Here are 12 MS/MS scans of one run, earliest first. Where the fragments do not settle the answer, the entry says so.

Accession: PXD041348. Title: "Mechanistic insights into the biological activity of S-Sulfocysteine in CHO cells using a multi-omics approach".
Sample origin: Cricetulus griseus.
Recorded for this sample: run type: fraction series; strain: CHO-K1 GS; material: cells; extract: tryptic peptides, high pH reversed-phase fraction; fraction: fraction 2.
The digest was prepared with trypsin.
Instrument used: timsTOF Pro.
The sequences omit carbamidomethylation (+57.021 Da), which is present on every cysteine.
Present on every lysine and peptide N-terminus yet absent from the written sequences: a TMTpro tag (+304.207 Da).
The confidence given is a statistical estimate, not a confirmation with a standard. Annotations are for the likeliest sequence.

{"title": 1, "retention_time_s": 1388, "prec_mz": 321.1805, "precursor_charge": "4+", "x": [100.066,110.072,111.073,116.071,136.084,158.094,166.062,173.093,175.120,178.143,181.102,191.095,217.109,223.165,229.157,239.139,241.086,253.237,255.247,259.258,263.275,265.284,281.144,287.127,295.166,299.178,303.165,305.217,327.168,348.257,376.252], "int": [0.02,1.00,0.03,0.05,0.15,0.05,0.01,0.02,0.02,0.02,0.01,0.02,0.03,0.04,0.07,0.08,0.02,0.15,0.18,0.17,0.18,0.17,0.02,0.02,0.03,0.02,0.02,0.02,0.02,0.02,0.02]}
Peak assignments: [(110.072, "Imm-H"), (158.094, "y1-NH3"), (348.257, "a1"), (305.217, "tag ion"), (376.252, "b1"), (175.120, "y1")]
Ranked matches:
1. AHAHLDTGR | very likely
Precursor neutral mass: 1280.693 Da

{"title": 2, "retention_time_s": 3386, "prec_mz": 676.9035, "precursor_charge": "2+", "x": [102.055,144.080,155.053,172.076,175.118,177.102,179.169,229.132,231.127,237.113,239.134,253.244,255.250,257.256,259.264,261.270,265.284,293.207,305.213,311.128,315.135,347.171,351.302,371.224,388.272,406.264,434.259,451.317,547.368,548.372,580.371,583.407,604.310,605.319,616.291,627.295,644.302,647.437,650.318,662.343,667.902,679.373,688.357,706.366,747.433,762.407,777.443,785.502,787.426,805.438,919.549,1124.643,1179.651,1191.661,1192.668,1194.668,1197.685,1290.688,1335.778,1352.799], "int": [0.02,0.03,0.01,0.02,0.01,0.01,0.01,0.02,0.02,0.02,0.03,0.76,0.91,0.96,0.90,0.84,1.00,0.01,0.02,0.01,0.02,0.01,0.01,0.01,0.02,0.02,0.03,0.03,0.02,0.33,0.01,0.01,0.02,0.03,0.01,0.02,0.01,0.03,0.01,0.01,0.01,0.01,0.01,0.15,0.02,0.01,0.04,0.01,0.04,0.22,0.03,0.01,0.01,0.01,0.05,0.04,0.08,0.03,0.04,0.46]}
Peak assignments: [(1352.799, "parent"), (548.372, "y2"), (805.438, "b5"), (706.366, "b4"), (787.426, "b5-H2O"), (777.443, "a5"), (919.549, "y6"), (647.437, "y3"), (434.259, "b1"), (451.317, "y1"), (605.319, "b3"), (406.264, "a1"), (305.213, "tag ion"), (102.055, "Imm-E"), (688.357, "b4-H2O"), (667.902, "parent-H2O^2+")]
Ranked matches:
1. ENGTVPK | very likely
Precursor neutral mass: 1351.792 Da

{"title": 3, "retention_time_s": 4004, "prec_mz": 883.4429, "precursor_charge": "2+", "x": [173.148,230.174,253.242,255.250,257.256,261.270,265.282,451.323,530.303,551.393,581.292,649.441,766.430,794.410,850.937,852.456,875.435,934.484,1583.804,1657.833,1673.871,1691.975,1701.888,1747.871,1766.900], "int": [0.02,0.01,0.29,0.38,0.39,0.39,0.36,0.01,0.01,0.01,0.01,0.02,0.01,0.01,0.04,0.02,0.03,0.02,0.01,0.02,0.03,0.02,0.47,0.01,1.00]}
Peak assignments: [(581.292, "b2"), (451.323, "y1")]
Ranked matches:
1. EM(ox)TCCDVVK | very likely
Precursor neutral mass: 1764.871 Da

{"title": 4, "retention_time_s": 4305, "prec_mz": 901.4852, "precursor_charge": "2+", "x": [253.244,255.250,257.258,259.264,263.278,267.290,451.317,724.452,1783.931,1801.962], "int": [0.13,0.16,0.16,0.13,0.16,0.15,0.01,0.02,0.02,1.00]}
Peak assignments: [(1801.962, "parent"), (724.452, "y4"), (451.317, "y1")]
Ranked matches:
1. AECGIQDSSVK | toss-up
Precursor neutral mass: 1800.956 Da

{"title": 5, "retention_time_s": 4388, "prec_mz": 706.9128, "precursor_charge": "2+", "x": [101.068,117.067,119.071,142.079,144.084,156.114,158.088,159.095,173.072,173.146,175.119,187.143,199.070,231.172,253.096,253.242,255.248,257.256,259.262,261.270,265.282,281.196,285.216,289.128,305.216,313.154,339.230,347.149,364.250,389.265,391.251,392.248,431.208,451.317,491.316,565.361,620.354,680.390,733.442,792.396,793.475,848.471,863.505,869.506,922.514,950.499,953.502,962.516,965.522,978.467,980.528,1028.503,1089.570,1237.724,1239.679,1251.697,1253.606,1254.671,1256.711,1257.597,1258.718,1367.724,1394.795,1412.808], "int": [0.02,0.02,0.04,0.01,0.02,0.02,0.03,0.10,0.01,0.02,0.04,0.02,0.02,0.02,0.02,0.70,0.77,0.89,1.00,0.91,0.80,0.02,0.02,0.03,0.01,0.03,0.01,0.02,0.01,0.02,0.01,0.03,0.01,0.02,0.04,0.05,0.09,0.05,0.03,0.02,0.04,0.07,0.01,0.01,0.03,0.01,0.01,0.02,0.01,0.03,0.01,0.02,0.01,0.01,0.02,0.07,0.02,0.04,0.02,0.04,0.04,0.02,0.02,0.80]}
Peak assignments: [(620.354, "b3"), (848.471, "b5"), (680.390, "y3"), (565.361, "y2"), (491.316, "b2"), (793.475, "y4"), (392.248, "b1"), (733.442, "b4"), (922.514, "y5"), (962.516, "b6"), (451.317, "y1"), (305.216, "tag ion"), (364.250, "a1")]
Ranked matches:
1. SVEIDNK | very likely
Precursor neutral mass: 1411.811 Da

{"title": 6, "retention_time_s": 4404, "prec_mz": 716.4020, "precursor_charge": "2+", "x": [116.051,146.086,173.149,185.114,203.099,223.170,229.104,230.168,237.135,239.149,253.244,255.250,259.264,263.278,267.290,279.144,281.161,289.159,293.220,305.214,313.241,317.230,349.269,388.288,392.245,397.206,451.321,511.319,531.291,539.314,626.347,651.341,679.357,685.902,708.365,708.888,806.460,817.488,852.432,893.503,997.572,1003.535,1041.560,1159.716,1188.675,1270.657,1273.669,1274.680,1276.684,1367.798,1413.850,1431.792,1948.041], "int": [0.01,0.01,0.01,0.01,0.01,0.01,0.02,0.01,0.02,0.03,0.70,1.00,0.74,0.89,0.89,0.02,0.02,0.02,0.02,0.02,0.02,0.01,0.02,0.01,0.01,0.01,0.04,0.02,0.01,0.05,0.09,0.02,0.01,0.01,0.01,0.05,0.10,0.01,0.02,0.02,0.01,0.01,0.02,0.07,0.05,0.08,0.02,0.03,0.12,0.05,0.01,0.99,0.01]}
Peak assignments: [(1431.792, "parent"), (806.460, "y4"), (626.347, "b3"), (539.314, "b2"), (451.321, "y1"), (852.432, "b5"), (511.319, "a2"), (893.503, "y5"), (305.214, "tag ion"), (392.245, "b1")]
Ranked matches:
1. SFSPEEK | very likely
Precursor neutral mass: 1430.789 Da

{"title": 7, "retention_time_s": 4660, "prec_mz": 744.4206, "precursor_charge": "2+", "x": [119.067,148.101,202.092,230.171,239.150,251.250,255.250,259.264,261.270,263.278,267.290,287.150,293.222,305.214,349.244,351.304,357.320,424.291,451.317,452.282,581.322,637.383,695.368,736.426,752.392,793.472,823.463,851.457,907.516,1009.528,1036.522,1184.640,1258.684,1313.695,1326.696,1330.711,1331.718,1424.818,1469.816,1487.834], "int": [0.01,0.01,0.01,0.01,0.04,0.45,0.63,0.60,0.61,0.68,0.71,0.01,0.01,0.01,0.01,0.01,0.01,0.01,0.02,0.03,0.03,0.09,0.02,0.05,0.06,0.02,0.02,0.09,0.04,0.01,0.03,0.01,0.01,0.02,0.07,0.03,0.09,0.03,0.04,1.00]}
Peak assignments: [(1487.834, "parent"), (851.457, "b5"), (637.383, "y3"), (752.392, "b4"), (907.516, "y6"), (452.282, "b1"), (581.322, "b2"), (823.463, "a5"), (695.368, "b3"), (451.317, "y1"), (793.472, "y5"), (424.291, "a1"), (305.214, "tag ion")]
Ranked matches:
1. FENGVGEK | very likely
Precursor neutral mass: 1486.827 Da

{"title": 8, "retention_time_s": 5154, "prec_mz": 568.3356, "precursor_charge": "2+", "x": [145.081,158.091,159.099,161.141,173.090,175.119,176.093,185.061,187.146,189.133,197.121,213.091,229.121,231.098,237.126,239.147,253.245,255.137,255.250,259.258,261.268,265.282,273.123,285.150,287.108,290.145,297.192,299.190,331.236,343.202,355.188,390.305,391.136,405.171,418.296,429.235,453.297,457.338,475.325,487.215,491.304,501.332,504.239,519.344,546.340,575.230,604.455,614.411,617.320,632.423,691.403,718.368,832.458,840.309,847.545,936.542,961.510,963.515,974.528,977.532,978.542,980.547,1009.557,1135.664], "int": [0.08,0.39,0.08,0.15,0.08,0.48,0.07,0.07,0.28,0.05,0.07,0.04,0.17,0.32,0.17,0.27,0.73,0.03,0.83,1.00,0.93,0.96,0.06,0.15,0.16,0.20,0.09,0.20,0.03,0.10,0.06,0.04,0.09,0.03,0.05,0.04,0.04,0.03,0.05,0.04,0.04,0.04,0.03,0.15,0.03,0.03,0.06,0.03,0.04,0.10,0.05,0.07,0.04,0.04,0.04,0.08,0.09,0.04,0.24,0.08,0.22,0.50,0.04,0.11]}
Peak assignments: [(175.119, "y1"), (158.091, "y1-NH3"), (290.145, "y2"), (519.344, "b2"), (1135.664, "parent"), (632.423, "b3"), (718.368, "y6"), (418.296, "b1"), (487.215, "y4-NH3"), (390.305, "a1"), (617.320, "y5"), (501.332, "b2-H2O"), (614.411, "b3-H2O"), (405.171, "y3"), (504.239, "y4")]
Ranked matches:
1. ITLVDDR | near certain
Precursor neutral mass: 1134.657 Da

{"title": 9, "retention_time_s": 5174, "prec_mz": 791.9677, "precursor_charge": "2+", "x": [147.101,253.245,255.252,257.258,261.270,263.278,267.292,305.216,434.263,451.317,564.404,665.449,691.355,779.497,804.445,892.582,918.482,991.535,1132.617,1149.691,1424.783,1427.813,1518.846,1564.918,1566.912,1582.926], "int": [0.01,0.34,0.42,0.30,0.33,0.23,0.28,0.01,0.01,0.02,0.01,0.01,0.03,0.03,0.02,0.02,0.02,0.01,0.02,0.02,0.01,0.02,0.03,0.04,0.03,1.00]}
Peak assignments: [(1582.926, "parent"), (779.497, "y4"), (691.355, "b3"), (918.482, "b5"), (1149.691, "y7"), (451.317, "y1"), (1132.617, "b7"), (892.582, "y5"), (804.445, "b4"), (564.404, "y2"), (434.263, "b1"), (665.449, "y3"), (305.216, "tag ion")]
Ranked matches:
1. EQELNTLK | very likely
Precursor neutral mass: 1581.921 Da

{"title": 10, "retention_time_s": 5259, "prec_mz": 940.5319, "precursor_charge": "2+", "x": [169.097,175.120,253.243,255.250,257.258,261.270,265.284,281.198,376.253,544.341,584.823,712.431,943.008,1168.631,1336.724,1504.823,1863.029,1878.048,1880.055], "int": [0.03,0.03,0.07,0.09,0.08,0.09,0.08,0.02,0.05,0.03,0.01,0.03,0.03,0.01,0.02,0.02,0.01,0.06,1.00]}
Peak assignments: [(1880.055, "parent"), (376.253, "b1"), (175.120, "y1"), (544.341, "b3"), (712.431, "b5"), (1504.823, "y15"), (1336.724, "y13"), (1168.631, "y11"), (584.823, "y11^2+")]
Ranked matches:
1. APAPAPPGTVTQVDVR | very likely
Precursor neutral mass: 1879.049 Da

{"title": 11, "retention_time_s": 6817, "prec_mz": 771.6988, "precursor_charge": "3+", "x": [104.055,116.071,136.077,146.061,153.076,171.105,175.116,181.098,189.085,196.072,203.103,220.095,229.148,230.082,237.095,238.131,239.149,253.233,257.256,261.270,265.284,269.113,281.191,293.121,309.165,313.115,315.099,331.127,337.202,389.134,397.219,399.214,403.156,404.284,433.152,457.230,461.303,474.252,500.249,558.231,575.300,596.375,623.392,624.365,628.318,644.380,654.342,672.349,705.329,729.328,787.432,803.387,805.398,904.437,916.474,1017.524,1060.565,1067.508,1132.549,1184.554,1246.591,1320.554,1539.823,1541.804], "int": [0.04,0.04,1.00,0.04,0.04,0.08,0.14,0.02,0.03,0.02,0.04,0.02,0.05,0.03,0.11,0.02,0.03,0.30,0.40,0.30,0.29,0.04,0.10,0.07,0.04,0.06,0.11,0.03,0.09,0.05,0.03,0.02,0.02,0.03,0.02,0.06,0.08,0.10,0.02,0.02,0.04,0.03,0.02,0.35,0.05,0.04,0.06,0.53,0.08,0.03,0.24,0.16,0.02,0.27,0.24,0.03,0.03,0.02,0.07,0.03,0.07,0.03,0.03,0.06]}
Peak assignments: [(136.077, "Imm-Y"), (672.349, "y6"), (624.365, "b3"), (904.437, "y8"), (916.474, "b5"), (787.432, "b4"), (803.387, "y7"), (175.116, "y1"), (474.252, "y4"), (461.303, "b2"), (1132.549, "b7"), (1246.591, "b8"), (313.115, "int(TDN-H2O)"), (457.230, "y4-NH3"), (654.342, "y6-H2O"), (104.055, "Imm-M"), (575.300, "y5"), (596.375, "a3"), (404.284, "b1"), (1017.524, "b6"), (331.127, "int(TDN)"), (1067.508, "y9")]
Ranked matches:
1. VGYYETDNYTMPTPAMR | near certain
Precursor neutral mass: 2312.075 Da

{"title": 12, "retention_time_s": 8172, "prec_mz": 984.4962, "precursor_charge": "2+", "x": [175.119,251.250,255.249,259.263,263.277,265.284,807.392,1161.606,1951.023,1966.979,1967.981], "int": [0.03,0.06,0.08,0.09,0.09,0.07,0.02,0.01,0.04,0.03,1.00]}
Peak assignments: [(1967.981, "parent"), (175.119, "y1"), (807.392, "b4"), (1161.606, "y11")]
Ranked matches:
1. CNLDGSGLEIIDAMR | toss-up
Precursor neutral mass: 1966.978 Da